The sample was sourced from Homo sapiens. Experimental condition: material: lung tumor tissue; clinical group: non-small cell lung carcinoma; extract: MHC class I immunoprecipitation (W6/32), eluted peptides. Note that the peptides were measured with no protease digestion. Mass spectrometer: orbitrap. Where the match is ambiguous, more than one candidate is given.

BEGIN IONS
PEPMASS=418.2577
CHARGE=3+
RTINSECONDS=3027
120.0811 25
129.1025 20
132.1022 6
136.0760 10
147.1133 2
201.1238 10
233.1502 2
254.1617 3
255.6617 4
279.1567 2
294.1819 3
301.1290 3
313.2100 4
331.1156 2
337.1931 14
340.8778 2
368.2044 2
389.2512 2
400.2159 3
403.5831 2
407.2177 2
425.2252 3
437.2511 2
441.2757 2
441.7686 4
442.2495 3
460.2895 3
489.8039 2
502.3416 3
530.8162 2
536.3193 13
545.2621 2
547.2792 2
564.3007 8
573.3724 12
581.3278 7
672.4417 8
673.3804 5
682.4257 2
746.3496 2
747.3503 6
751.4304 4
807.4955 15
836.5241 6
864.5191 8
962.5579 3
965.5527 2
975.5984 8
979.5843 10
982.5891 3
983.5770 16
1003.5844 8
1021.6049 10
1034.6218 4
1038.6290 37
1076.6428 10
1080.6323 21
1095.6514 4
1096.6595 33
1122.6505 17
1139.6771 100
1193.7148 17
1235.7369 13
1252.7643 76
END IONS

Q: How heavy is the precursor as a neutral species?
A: Result 1251.751 Da; calc: (m/z − 1.00728) × 3.

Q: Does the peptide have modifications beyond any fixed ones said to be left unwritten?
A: Negative.

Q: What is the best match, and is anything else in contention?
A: RPNGRVALRTL
Conf.: high, 99%

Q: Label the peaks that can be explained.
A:
| m/z | ion |
|---|---|
| 132.1022 | y1 |
| 233.1502 | y2 |
| 389.2512 | y3 |
| 573.3724 | y5 |
| 672.4417 | y6 |
| 1096.6595 | y10 |
| 254.1617 | b2 |
| 368.2044 | b3 |
| 425.2252 | b4 |
| 581.3278 | b5 |
| 751.4304 | b7 |
| 864.5191 | b8 |
| 982.5891 | y9-NH3 |
| 407.2177 | b4-H2O |
| 564.3007 | b5-NH3 |
| 1003.5844 | b9-NH3 |
| 836.5241 | a8 |
| 1252.7643 | parent |

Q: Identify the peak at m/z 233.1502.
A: m/z 233.1502 is labelled y2, which refers to the last 2 residues (TL), charge 1+.